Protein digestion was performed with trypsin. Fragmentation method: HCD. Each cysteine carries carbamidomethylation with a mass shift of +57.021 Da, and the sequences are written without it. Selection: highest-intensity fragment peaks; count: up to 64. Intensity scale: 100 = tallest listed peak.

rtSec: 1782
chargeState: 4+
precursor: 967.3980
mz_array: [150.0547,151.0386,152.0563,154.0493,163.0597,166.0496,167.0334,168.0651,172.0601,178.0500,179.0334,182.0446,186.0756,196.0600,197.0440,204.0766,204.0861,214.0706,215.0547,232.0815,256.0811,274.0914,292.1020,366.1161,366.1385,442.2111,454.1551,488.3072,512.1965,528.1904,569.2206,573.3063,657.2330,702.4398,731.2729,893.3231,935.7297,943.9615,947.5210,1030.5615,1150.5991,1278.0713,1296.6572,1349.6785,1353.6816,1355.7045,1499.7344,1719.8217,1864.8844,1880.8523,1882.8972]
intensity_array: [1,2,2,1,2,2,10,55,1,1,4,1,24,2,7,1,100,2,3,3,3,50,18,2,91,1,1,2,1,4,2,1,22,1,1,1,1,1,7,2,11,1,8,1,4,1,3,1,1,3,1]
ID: N(HexNAc6Hex6Fuc1NeuAc2)MTLLVEK (confidence 0.90)
Mods: an N-glycan of composition HexNAc6Hex6Fuc1NeuAc2 on N1
Precursor mass error: +1.3 ppm
Bond coverage: 3 of 7
Precursor neutral mass: 3865.563 Da
Annotation:
204.0861 → HexNAc oxonium
366.1385 → HexHexNAc oxonium
168.0651 → HexNAc-2H2O oxonium
274.0914 → NeuAc-H2O oxonium
186.0756 → HexNAc-H2O oxonium
657.2330 → HexHexNAcNeuAc oxonium
292.1020 → NeuAc oxonium
1150.5991 → Y1
1296.6572 → Y1+Fuc
947.5210 → Y0
1353.6816 → Y2
528.1904 → Hex2HexNAc oxonium
1499.7344 → Y2+Fuc
488.3072 → y4
573.3063 → b5
512.1965 → HexHexNAcFuc oxonium
442.2111 → b4-H2O
702.4398 → y6